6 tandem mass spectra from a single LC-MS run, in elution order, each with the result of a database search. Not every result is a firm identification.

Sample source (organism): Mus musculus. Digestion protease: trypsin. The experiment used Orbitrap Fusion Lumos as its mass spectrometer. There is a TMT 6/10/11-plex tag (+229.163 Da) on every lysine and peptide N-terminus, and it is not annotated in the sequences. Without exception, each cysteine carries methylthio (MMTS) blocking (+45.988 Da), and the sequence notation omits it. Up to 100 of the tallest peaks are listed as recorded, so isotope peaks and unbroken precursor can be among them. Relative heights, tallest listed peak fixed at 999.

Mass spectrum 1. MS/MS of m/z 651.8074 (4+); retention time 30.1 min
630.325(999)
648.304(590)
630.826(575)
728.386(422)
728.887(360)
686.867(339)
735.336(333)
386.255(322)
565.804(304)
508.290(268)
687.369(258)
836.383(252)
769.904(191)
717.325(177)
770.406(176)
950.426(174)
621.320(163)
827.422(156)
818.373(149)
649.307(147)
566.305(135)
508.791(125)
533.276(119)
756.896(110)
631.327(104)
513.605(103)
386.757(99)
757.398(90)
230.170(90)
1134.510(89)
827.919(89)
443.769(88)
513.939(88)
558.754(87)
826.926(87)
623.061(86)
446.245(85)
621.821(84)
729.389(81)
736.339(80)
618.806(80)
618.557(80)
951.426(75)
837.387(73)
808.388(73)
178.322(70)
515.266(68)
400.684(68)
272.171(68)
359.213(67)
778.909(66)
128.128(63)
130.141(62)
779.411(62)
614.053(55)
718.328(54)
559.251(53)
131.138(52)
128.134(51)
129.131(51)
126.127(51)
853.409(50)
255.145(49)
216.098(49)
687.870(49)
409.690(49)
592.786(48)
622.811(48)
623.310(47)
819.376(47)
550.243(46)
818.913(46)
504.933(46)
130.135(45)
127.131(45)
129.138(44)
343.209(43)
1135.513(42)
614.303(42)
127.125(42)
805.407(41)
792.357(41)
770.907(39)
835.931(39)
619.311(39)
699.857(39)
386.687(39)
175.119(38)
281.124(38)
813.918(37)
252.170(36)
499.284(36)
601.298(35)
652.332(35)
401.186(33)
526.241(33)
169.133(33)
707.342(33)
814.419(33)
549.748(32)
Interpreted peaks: 175.12 y_1, 272.17 y_2, 343.21 y_3, 386.26 y_5++, 443.77 y_6++, 508.29 y_7++, 565.80 y_8++, 630.33 y_9++, 686.87 y_10++, 359.21 b_1, 446.25 b_2, 533.28 b_3, 648.30 b_4, 735.34 b_5, 836.38 b_6, 950.43 b_7, 255.15 y_2-NH3, 499.28 y_7-H2O++, 621.32 y_9-H2O++, 728.39 y_11-H3PO4++, 778.91 y_12-H3PO4++, 835.93 y_13-H3PO4++, 515.27 b_3-H2O, 717.33 b_5-H2O, 818.37 b_6-H2O, 1134.51 b_9-H3PO4, 707.34 a_5, 808.39 a_6, 216.10 internal TN, 230.17 intact tag, 126.13 reporter ion, 127.13 reporter ion, 127.13 reporter ion, 128.13 reporter ion, 128.13 reporter ion, 129.13 reporter ion, 129.14 reporter ion, 130.14 reporter ion, 130.14 reporter ion, 131.14 reporter ion, 386.76 y_5++ 13C, 508.79 y_7++ 13C, 566.31 y_8++ 13C, 621.82 y_9-H2O++ 13C, 630.83 y_9++ 13C, 631.33 y_9++ 13C2, 649.31 b_4 13C, 687.37 y_10++ 13C, 687.87 y_10++ 13C2, 718.33 b_5-H2O 13C, 728.89 y_11-H3PO4++ 13C, 729.39 y_11-H3PO4++ 13C2, 736.34 b_5 13C, 779.41 y_12-H3PO4++ 13C, 819.38 b_6-H2O 13C, 837.39 b_6 13C, 951.43 b_7 13C, 1135.51 b_9-H3PO4 13C
Top candidate: ESSDSTNTT[Phospho]IEDEDAKAPR
Est. probability: 95%
Bond coverage: 16 of 18
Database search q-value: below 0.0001
Source protein: calcium/calmodulin-dependent protein kinase (Camk2b, Q5SVJ0)
Protein positions: 393-411
Neutral mass: 2603.200 Da

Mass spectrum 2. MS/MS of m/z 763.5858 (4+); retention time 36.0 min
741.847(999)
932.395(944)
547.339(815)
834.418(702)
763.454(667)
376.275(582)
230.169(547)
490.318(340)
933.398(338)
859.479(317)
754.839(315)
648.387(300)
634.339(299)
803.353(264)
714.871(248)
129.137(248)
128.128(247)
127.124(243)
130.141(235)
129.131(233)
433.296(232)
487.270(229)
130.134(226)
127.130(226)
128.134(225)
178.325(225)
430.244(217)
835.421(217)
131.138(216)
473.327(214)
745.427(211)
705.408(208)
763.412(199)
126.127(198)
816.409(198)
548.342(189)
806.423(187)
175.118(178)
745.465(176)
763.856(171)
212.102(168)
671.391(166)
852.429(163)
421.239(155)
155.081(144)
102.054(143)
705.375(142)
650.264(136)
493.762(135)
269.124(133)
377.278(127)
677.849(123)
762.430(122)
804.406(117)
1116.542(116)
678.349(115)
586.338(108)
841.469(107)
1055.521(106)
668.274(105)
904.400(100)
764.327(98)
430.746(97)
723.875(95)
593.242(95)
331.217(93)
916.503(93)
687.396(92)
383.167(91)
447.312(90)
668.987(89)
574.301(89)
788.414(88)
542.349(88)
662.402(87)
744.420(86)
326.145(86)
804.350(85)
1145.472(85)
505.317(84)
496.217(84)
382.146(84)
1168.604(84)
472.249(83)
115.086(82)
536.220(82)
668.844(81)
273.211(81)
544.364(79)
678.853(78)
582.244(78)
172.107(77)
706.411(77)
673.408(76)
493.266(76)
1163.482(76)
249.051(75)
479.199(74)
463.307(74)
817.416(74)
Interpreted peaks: 376.28 y_1, 433.30 y_2, 490.32 y_3, 547.34 y_4, 648.39 y_5, 705.41 y_6, 859.48 y_8, 430.24 y_8++, 916.50 y_9, 331.22 b_1, 803.35 b_5, 932.40 b_6, 687.40 y_6-H2O, 744.42 y_7-H2O, 841.47 y_8-H2O, 421.24 y_8-H2O++, 493.27 y_10-H3PO4++, 677.85 y_15-H3PO4++, 487.27 b_3-H3PO4, 634.34 b_4-H3PO4, 705.38 b_5-H3PO4, 834.42 b_6-H3PO4, 904.40 a_6, 155.08 internal PG, 212.10 internal PGG, 269.12 internal PGGG, 326.15 internal PGGGG, 383.17 internal PGGGGG, 102.05 immonium E, 230.17 intact tag, 126.13 reporter ion, 127.12 reporter ion, 127.13 reporter ion, 128.13 reporter ion, 128.13 reporter ion, 129.13 reporter ion, 129.14 reporter ion, 130.13 reporter ion, 130.14 reporter ion, 131.14 reporter ion, 377.28 y_1 13C, 430.75 y_8++ 13C, 548.34 y_4 13C, 678.35 y_15-H3PO4++ 13C, 678.85 y_15-H3PO4++ 13C2, 706.41 y_6 13C, 804.35 b_5 13C, 835.42 b_6-H3PO4 13C, 933.40 b_6 13C
Top candidate: TSS[Phospho]FAEPGGGGGGGGGGPGGSAS[Phospho]GPGGTGGGK
Est. probability: 50%
Close rivals: TS[Phospho]SFAEPGGGGGGGGGGPGGSAS[Phospho]GPGGTGGGK [40%]
Source protein: Glycogen synthase kinase-3 alpha (Gsk3a, Q2NL51)
Protein positions: 19-50
Neutral mass: 3050.314 Da

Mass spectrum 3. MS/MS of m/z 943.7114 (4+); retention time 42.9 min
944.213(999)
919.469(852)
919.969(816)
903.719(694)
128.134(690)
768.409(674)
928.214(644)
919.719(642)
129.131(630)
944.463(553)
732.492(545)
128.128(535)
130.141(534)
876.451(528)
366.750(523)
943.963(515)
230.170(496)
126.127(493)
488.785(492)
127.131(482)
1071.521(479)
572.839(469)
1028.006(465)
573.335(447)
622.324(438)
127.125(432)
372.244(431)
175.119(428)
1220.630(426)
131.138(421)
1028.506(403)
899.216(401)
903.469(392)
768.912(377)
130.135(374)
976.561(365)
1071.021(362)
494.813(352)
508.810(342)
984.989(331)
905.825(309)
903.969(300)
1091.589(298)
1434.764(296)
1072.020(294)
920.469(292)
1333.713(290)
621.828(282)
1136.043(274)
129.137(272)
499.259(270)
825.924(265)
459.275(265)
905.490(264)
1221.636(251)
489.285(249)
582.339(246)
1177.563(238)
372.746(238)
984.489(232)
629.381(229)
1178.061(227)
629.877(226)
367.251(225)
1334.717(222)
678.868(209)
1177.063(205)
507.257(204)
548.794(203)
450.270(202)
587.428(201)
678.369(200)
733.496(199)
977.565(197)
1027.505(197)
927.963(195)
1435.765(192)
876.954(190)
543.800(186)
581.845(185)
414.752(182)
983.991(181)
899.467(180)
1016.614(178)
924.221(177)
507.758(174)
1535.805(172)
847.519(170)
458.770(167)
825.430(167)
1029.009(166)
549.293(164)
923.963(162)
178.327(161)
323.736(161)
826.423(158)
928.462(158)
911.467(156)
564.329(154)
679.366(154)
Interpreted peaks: 175.12 y_1, 732.49 y_4, 366.75 y_4++, 847.52 y_5, 976.56 y_6, 488.79 y_6++, 1091.59 y_7, 1220.63 y_8, 1333.71 y_9, 1434.76 y_10, 1535.81 y_11, 768.41 y_11++, 825.43 y_12++, 919.47 y_14++, 983.99 y_15++, 1027.51 y_16++, 1071.02 y_17++, 587.43 b_1, 621.83 b_7++, 678.37 b_8++, 372.24 b_3-H3PO4++, 911.47 b_4-NH3, 459.28 b_5-H3PO4++, 499.26 b_5-H2O++, 1016.61 b_6-H3PO4, 508.81 b_6-H3PO4++, 548.79 b_6-H2O++, 572.84 b_7-H3PO4++, 629.38 b_8-H3PO4++, 230.17 intact tag, 126.13 reporter ion, 127.13 reporter ion, 127.13 reporter ion, 128.13 reporter ion, 128.13 reporter ion, 129.13 reporter ion, 129.14 reporter ion, 130.14 reporter ion, 130.14 reporter ion, 131.14 reporter ion, 367.25 y_4++ 13C, 372.75 b_3-H3PO4++ 13C, 489.29 y_6++ 13C, 549.29 b_6-H2O++ 13C, 629.88 b_8-H3PO4++ 13C, 678.87 b_8++ 13C, 679.37 b_8++ 13C2, 733.50 y_4 13C, 768.91 y_11++ 13C, 825.92 y_12++ 13C, 826.42 y_12++ 13C2, 919.97 y_14++ 13C, 920.47 y_14++ 13C2, 977.57 y_6 13C, 984.49 y_15++ 13C, 984.99 y_15++ 13C2, 1028.01 y_16++ 13C, 1028.51 y_16++ 13C2, 1029.01 y_16++ 13C3, 1071.52 y_17++ 13C, 1072.02 y_17++ 13C2, 1221.64 y_8 13C, 1334.72 y_9 13C, 1435.77 y_10 13C
Top candidate: KSS[Phospho]SSVQLM[Oxidation]ESSESTNTTIEDEDTKVR
Est. probability: 75%
Close rivals: KSSS[Phospho]SVQLM[Oxidation]ESSESTNTTIEDEDTKVR [10%]; KS[Phospho]SSSVQLM[Oxidation]ESSESTNTTIEDEDTKVR [10%]; KSSSS[Phospho]VQLM[Oxidation]ESSESTNTTIEDEDTKVR [5%]
Source protein: Isoform Alpha KAP of Calcium/calmodulin-dependent protein kinase type II subunit alpha (Camk2a, P11798-2)
Protein positions: 42-68
Neutral mass: 3770.816 Da

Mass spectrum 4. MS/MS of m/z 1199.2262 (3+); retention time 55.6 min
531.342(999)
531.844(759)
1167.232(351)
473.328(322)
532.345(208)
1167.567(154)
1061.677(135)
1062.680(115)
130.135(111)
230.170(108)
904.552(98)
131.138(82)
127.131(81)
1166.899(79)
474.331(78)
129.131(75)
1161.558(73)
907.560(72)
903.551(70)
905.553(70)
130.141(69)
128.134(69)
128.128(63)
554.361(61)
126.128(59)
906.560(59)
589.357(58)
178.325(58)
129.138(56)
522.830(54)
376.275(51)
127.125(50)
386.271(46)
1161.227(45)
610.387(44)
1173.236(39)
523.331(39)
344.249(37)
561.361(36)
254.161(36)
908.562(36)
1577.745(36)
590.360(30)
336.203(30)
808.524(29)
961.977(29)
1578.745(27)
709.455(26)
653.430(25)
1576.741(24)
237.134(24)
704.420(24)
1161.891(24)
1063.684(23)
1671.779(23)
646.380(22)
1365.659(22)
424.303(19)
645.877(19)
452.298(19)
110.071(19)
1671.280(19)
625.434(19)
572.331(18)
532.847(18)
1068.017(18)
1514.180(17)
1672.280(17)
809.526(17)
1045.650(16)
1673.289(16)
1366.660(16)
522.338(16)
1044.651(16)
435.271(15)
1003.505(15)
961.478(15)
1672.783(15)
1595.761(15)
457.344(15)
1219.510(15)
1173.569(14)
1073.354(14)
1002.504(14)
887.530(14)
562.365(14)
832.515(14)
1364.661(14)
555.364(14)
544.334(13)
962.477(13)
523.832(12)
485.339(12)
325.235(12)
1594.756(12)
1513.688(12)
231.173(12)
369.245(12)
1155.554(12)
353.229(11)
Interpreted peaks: 376.28 y_1, 473.33 y_2, 610.39 y_3, 709.46 y_4, 808.52 y_5, 1061.68 y_7, 531.34 y_7++, 645.88 y_9++, 961.48 y_14++, 386.27 b_1, 485.34 b_2, 1044.65 y_7-NH3, 522.83 y_7-NH3++, 554.36 b_3-H3PO4, 653.43 b_4-H3PO4, 1002.50 b_7-H3PO4, 1364.66 b_10-H3PO4, 1576.74 b_12-H3PO4, 457.34 a_2, 237.13 internal VH, 254.16 internal PR, 336.20 internal VVH, 353.23 internal PRV, 452.30 internal PRVV, 589.36 internal PRVVH, 110.07 immonium H, 230.17 intact tag, 126.13 reporter ion, 127.13 reporter ion, 127.13 reporter ion, 128.13 reporter ion, 128.13 reporter ion, 129.13 reporter ion, 129.14 reporter ion, 130.14 reporter ion, 130.14 reporter ion, 131.14 reporter ion, 231.17 intact tag 13C, 474.33 y_2 13C, 523.33 y_7-NH3++ 13C, 523.83 y_7-NH3++ 13C2, 531.84 y_7++ 13C, 532.35 y_7++ 13C2, 532.85 y_7++ 13C3, 555.36 b_3-H3PO4 13C, 590.36 internal PRVVH 13C, 646.38 y_9++ 13C, 809.53 y_5 13C, 961.98 y_14++ 13C, 962.48 y_14++ 13C2, 1003.51 b_7-H3PO4 13C, 1045.65 y_7-NH3 13C, 1062.68 y_7 13C, 1063.68 y_7 13C2, 1365.66 b_10-H3PO4 13C, 1366.66 b_10-H3PO4 13C2, 1577.75 b_12-H3PO4 13C, 1578.75 b_12-H3PO4 13C2
Top candidate: RVS[Phospho]VCAETFNPDEEEEDNDPRVVHPK
Est. probability: 90%
Close rivals: RVSVCAET[Phospho]FNPDEEEEDNDPRVVHPK [10%]
Bond coverage: 10 of 25
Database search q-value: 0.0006
Source protein: cAMP-dependent protein kinase type II-alpha regulatory subunit (Prkar2a, P12367)
Protein positions: 94-119
Neutral mass: 3594.657 Da

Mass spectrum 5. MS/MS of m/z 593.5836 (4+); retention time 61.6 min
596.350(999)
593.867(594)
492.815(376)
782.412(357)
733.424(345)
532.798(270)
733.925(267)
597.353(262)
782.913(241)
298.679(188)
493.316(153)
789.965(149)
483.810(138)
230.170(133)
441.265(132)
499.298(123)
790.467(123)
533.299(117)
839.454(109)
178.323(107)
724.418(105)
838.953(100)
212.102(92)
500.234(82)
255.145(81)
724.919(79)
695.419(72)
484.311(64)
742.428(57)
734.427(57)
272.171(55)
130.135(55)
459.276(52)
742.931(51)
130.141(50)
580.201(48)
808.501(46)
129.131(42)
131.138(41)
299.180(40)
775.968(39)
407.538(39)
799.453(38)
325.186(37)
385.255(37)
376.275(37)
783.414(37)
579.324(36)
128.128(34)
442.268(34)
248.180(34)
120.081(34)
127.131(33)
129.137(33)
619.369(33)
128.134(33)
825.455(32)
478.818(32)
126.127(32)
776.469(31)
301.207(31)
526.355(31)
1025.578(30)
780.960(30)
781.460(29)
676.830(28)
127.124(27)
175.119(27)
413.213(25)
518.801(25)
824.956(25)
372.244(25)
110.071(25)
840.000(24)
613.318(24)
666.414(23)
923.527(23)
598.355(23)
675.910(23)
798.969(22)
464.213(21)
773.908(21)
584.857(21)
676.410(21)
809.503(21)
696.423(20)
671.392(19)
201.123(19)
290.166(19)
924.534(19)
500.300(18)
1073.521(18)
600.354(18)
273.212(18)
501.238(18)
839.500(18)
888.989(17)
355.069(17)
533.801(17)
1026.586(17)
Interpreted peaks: 175.12 y_1, 272.17 y_2, 385.26 y_3, 499.30 y_4, 596.35 y_5, 298.68 y_5++, 695.42 y_6, 808.50 y_7, 923.53 y_8, 301.21 b_1, 372.24 b_2, 459.28 b_3, 492.82 b_6++, 584.86 b_8++, 782.41 b_11++, 838.95 b_12++, 255.15 y_2-NH3, 579.32 y_5-NH3, 290.17 y_5-NH3++, 441.27 b_3-H2O, 483.81 b_6-H2O++, 619.37 b_9-H3PO4++, 675.91 b_10-H3PO4++, 733.42 b_11-H3PO4++, 789.97 b_12-H3PO4++, 839.50 b_13-H3PO4++, 273.21 a_1, 212.10 internal PN, 325.19 internal PNL, 526.36 internal PAK, 580.20 internal PSS[Phospho]LD, 230.17 intact tag, 126.13 reporter ion, 127.12 reporter ion, 127.13 reporter ion, 128.13 reporter ion, 128.13 reporter ion, 129.13 reporter ion, 129.14 reporter ion, 130.14 reporter ion, 130.14 reporter ion, 131.14 reporter ion, 299.18 y_5++ 13C, 442.27 b_3-H2O 13C, 484.31 b_6-H2O++ 13C, 493.32 b_6++ 13C, 500.30 y_4 13C, 597.35 y_5 13C, 598.36 y_5 13C2, 676.41 b_10-H3PO4++ 13C, 696.42 y_6 13C, 733.93 b_11-H3PO4++ 13C, 734.43 b_11-H3PO4++ 13C2, 782.91 b_11++ 13C, 783.41 b_11++ 13C2, 790.47 b_12-H3PO4++ 13C, 809.50 y_7 13C, 839.45 b_12++ 13C, 840.00 b_13-H3PO4++ 13C, 924.53 y_8 13C
Top candidate: AASPAKPSS[Phospho]LDLVPNLPR
Est. probability: 75%
Close rivals: AASPAKPS[Phospho]SLDLVPNLPR [20%]
Source protein: Synaptopodin (Synpo, Q8CC35)
Protein positions: 831-848
Neutral mass: 2370.305 Da

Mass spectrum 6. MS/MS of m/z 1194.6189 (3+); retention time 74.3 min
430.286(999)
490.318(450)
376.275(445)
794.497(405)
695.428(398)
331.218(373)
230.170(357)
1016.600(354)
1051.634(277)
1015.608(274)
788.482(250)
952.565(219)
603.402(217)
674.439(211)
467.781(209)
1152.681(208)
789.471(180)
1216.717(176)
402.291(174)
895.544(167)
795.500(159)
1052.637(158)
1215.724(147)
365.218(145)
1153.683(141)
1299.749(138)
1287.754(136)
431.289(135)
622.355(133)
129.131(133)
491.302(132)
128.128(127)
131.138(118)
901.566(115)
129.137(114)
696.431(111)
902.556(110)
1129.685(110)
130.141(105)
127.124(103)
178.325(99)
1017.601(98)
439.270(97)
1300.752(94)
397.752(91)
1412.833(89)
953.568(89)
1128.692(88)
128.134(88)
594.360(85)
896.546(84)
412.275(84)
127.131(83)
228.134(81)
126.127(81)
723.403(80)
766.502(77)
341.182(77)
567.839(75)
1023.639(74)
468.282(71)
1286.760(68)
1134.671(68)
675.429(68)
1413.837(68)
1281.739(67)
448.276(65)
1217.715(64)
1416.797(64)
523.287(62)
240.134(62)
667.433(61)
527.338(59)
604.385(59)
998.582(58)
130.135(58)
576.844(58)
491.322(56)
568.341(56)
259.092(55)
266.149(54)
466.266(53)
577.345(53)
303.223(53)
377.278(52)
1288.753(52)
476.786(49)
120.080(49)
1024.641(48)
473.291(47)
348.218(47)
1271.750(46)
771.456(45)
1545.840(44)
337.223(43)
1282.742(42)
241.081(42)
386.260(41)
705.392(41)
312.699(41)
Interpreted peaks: 376.28 y_1, 490.32 y_2, 603.40 y_3, 674.44 y_4, 788.48 y_5, 901.57 y_6, 1015.61 y_7, 1128.69 y_8, 1215.72 y_9, 1286.76 y_10, 331.22 b_1, 430.29 b_2, 527.34 b_3, 695.43 b_5, 794.50 b_6, 895.54 b_7, 952.57 b_8, 1051.63 b_9, 1152.68 b_10, 1299.75 b_11, 1412.83 b_12, 473.29 y_2-NH3, 771.46 y_5-NH3, 998.58 y_7-NH3, 412.28 b_2-H2O, 1134.67 b_10-H2O, 1281.74 b_11-H2O, 303.22 a_1, 402.29 a_2, 667.43 a_5, 766.50 a_6, 1023.64 a_9, 1271.75 a_11, 228.13 internal IN, 241.08 internal EE-H2O, 259.09 internal EE, 266.15 internal PPA, 365.22 internal VPPA, 466.27 internal PPAVT, 523.29 internal PPAVTG, 120.08 immonium F, 230.17 intact tag, 126.13 reporter ion, 127.12 reporter ion, 127.13 reporter ion, 128.13 reporter ion, 128.13 reporter ion, 129.13 reporter ion, 129.14 reporter ion, 130.14 reporter ion, 130.14 reporter ion, 131.14 reporter ion, 377.28 y_1 13C, 431.29 b_2 13C, 491.32 y_2 13C, 696.43 b_5 13C, 795.50 b_6 13C, 896.55 b_7 13C, 953.57 b_8 13C, 1024.64 a_9 13C, 1052.64 b_9 13C, 1153.68 b_10 13C, 1216.72 y_9 13C, 1217.72 y_9 13C2, 1282.74 b_11-H2O 13C, 1300.75 b_11 13C, 1413.84 b_12 13C
Top candidate: TVPPAVTGVTFLSGGQS[Phospho]EEEASINLNAINK
Est. probability: 55%
Close rivals: TVPPAVTGVTFLS[Phospho]GGQSEEEASINLNAINK [45%]
Source protein: Fructose-bisphosphate aldolase A (Aldoa, P05064)
Protein positions: 260-289
Neutral mass: 3580.835 Da